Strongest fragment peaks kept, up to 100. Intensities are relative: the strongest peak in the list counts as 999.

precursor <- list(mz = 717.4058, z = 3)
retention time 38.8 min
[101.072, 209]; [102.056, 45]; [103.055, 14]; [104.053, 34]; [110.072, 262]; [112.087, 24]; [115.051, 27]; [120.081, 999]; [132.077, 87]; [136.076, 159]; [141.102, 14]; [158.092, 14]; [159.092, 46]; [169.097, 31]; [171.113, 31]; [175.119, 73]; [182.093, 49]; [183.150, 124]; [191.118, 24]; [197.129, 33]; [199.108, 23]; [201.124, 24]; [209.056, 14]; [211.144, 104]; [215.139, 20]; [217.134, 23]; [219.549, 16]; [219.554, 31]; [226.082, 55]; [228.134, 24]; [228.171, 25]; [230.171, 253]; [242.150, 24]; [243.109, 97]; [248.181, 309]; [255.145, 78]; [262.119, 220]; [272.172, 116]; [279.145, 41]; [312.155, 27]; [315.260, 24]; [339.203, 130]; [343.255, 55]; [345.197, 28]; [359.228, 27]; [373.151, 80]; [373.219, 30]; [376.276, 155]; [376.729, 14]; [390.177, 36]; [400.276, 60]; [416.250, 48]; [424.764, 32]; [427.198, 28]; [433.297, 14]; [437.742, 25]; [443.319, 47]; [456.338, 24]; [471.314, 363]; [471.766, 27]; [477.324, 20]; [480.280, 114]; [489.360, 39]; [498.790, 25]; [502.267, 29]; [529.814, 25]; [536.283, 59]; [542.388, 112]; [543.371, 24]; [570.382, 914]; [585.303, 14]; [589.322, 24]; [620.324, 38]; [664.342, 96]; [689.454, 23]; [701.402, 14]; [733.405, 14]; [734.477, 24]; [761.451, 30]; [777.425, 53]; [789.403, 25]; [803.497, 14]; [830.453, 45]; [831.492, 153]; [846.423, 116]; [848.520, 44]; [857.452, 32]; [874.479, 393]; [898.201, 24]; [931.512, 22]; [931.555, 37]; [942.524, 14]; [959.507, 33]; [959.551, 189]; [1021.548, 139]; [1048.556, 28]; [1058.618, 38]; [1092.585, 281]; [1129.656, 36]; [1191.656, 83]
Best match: (tmt)-LGAVFNQVAFPLQYTPR (prob. 99%)
Formula: C99[13C]4H157N24[15N]O25; Explained intensity: 71%; Cleavages seen: 15 of 16; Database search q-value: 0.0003; Organism: Homo sapiens; Observed mass: 2149.196 Da; Order taken from the database: F5-N6
Marked peaks: 175.119 = y1, 272.172 = y2, 373.219 = y3, 536.283 = y4, 664.342 = y5, 777.425 = y6, 874.479 = y7, 437.742 = y7^2, 1021.548 = y8, 1092.585 = y9, 1191.656 = y10, 343.255 = b1, 400.276 = b2, 471.314 = b3, 570.382 = b4, 831.492 = b6, 959.551 = b7, 1058.618 = b8, 1129.656 = b9, 158.092 = y1-NH3, 255.145 = y2-NH3, 857.452 = y7-NH3, 502.267 = y8-H2O^2, 942.524 = b7-NH3, 315.260 = a1, 443.319 = a3, 542.388 = a4, 803.497 = a6, 931.555 = a7, 171.113 = int. AV, 183.150 = int. PL-CO, 199.108 = int. TP, 211.144 = int. PL, 228.134 = int. QV, 242.150 = int. LQ, 243.109 = int. NQ, 262.119 = int. FN, 339.203 = int. PLQ, 390.177 = int. FNQ, 101.072 = imm. Q, 112.087 = imm. R-NH3, 120.081 = imm. F, 136.076 = imm. Y, 230.171 = whole tag

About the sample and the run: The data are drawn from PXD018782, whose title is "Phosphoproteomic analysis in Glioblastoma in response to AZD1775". Sample species: Homo sapiens. The study characterises how the WEE1 inhibitor AZD1775 changes tyrosine and motif-specific serine/threonine phosphorylation in glioblastoma patient-derived xenograft lines. Tumour tissue samples were TMT-labelled and multiplexed, then phosphopeptides were enriched and measured by LC-MS/MS, so each run holds several treatment conditions. Enzymatic digestion was performed using trypsin. Frag. method: HCD.